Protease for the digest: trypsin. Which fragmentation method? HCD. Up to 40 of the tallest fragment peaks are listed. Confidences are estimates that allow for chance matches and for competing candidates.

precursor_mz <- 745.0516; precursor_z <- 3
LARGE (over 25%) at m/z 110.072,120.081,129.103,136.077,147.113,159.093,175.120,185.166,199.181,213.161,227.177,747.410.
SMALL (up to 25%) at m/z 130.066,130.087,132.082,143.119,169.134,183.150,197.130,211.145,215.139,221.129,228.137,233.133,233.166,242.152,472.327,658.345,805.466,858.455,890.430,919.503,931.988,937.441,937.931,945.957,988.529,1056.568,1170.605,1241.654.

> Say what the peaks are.
110.072,immonium H
120.081,immonium F
175.120,y1
185.166,a2
199.181,int(LI-CO)
213.161,b2
227.177,int(LI)
242.152,int(IQ)
472.327,y4
805.466,y7
890.430,y15++
919.503,y8
1056.568,y9
1170.605,y10
1241.654,y11

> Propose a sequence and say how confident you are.
VLIQFEDFANHNAFDLLAR
Probability: 0.99

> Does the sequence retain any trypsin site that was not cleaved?
No, none.

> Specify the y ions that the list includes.
y1, y4, y7, y8, y9, y10, y11 and y15.

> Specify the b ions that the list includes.
b2.